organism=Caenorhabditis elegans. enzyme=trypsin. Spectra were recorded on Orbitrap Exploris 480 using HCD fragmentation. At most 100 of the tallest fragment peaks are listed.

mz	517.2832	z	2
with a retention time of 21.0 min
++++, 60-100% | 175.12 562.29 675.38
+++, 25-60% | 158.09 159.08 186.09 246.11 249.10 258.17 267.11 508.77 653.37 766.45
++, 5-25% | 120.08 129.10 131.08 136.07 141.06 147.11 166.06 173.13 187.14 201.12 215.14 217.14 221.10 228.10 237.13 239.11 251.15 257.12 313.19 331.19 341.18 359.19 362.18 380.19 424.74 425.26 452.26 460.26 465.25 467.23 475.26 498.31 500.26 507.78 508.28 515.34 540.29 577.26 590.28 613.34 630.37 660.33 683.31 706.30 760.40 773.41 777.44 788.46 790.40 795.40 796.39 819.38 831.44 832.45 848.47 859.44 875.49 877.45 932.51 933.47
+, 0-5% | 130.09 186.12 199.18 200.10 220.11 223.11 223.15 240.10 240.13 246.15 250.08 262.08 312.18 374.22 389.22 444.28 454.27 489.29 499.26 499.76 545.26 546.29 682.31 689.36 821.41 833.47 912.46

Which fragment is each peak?
131.08 a2, 141.06 b2-H2O, 158.09 y1-NH3, 159.08 b2, 175.12 y1, 228.10 b3-H2O, 246.11 b3, 246.15 y2, 341.18 b4-H2O, 359.19 b4, 374.22 y3, 454.27 b5-H2O, 475.26 y4, 508.28 precursor-H2O++, 508.77 precursor-NH3++, 562.29 y5, 675.38 y6, 788.46 y7, 859.44 b9, 875.49 y8, 932.51 y9

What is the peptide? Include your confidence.
TGSLLSTQAR - 99%

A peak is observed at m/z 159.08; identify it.
That peak, m/z 159.08, is b2: the first 2 residues (TG), charge 1+.

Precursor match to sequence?
theoretical_mz=517.2855; error=-4.4 ppm.